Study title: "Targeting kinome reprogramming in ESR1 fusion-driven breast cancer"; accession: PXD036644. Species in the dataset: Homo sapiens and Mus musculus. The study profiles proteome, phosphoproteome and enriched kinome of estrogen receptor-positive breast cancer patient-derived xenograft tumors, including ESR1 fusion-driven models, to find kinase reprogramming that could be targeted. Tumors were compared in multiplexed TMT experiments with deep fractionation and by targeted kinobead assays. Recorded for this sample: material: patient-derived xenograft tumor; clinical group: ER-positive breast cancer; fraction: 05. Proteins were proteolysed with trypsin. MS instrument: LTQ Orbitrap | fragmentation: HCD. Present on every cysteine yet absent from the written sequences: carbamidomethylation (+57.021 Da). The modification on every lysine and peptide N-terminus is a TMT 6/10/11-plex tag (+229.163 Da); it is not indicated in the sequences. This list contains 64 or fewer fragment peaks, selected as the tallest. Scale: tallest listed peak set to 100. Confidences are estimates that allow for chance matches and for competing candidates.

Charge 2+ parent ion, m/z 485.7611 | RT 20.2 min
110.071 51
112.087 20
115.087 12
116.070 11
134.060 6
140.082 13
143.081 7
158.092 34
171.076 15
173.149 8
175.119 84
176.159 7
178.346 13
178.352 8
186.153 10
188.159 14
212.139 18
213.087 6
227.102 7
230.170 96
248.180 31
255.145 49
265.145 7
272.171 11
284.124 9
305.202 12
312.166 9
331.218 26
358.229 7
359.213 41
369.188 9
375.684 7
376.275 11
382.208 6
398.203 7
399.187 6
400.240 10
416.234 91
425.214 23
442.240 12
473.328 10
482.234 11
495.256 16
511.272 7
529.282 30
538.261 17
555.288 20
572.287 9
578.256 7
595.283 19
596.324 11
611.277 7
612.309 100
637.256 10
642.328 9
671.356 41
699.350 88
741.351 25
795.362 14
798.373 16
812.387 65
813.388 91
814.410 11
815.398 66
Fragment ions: 175.119 -> y1 +R; 272.171 -> y2 +P; 612.309 -> y6; 359.213 -> b1 +E; 642.328 -> b4 +APD; 699.350 -> b5 +G; 158.092 -> y1-NH3; 255.145 -> y2-NH3; 312.166 -> y3-NH3; 595.283 -> y6-NH3; 331.218 -> a1; 671.356 -> a5; 284.124 -> internal-APD; 112.087 -> immonium R-NH3; 230.170 -> intact tag
Proposed peptide: EAPDGPR
Reliability: 30%
Competing matches: EGEPGPR - 15%; EGPEGPR - 10%
Neutral mass: 969.508 Da